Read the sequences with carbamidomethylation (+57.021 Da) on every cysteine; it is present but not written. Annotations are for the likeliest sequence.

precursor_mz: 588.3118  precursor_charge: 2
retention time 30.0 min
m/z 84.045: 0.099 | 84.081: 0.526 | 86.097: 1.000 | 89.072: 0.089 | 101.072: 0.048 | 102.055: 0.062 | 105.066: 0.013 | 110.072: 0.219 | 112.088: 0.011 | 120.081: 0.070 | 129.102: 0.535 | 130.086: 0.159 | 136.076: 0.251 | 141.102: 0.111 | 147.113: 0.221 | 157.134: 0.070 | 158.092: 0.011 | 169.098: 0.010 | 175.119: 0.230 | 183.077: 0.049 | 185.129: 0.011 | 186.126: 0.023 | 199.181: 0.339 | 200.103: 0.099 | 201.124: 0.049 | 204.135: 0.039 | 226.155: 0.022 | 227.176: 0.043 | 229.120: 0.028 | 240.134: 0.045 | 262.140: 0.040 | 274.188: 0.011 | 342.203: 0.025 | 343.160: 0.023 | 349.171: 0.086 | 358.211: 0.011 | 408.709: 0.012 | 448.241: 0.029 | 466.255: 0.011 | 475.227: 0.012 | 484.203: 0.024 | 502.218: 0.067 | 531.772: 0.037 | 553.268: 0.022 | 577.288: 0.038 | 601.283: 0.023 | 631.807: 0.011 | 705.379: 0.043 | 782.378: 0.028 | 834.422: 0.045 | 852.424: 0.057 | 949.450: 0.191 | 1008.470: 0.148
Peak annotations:
  147.113 y1 +K
  262.140 y2 +D
  349.171 y3 +S
  448.241 y4 +V
  577.288 y5 +E
  705.379 y6 +K
  834.422 y7 +E
  949.450 y8 +D
  475.227 y8(2+)
  531.772 y9(2+) +L
  227.176 b2 +LL
  342.203 b3 +D
  129.102 y1-H2O
  130.086 y1-NH3
  408.709 y7-H2O(2+)
  199.181 a2
  201.124 LD-CO internal
  229.120 LD internal
  502.218 DEKE internal
  84.045 immonium E-H2O
  84.081 immonium K-NH3
  86.097 immonium L/I
  102.055 immonium E
Top hit: LLDEKEVSDK (99%)
Chemical formula: C50H86N12O20; Monoisotopic mass: 1174.6081 Da; Mass error: +0.8 ppm; Share of listed intensity explained: 67%; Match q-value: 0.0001

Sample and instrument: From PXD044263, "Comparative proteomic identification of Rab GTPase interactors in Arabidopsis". organism=Arabidopsis thaliana. Conditions of this sample: strain: Col-0; material: roots; treatment: naphthyl acetic acid; dose: 5 µM; time: 3 days after treatment (17 days growth); medium: 0.3x Murashige and Skoog, 1% sucrose, liquid; extract: anti-GFP co-immunoprecipitation of crosslinked microsomes. The protease here was trypsin. The instrument used was Q Exactive.